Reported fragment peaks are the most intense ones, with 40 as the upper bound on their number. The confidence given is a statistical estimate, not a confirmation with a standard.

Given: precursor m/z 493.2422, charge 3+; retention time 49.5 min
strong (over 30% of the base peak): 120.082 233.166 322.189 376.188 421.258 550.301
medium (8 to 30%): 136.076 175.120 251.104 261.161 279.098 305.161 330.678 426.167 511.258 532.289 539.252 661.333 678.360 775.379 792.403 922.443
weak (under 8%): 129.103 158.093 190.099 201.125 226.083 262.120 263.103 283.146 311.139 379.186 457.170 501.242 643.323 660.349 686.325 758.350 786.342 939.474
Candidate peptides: {"LFDYFNQEVFR": 0.99}
Molecular formula: C71H96N16O19 | Monoisotopic mass: 1476.7038 Da | Protein match: Inositol polyphosphate-5-phosphatase A (INPP5A, Q14642) | Position in protein: 285-295 | Protein's organism: Homo sapiens | Precursor neutral mass: 1476.705 Da
Fragment annotation: 175.120 (y1), 322.189 (y2), 421.258 (y3), 550.301 (y4), 678.360 (y5), 792.403 (y6), 939.474 (y7), 261.161 (b2), 376.188 (b3), 539.252 (b4), 686.325 (b5), 158.093 (y1-NH3), 305.161 (y2-NH3), 532.289 (y4-H2O), 660.349 (y5-H2O), 661.333 (y5-NH3), 330.678 (y5-H2O^2), 775.379 (y6-NH3), 922.443 (y7-NH3), 233.166 (a2), 511.258 (a4), 251.104 (DY-CO internal), 262.120 (FN internal), 263.103 (FD internal), 279.098 (DY internal), 283.146 (YF-CO internal), 311.139 (YF internal), 426.167 (FDY internal), 120.082 (Imm-F), 136.076 (Imm-Y)

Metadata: Sample species: Homo sapiens. The peptides come from proteins digested with trypsin. How were the ions fragmented? By HCD.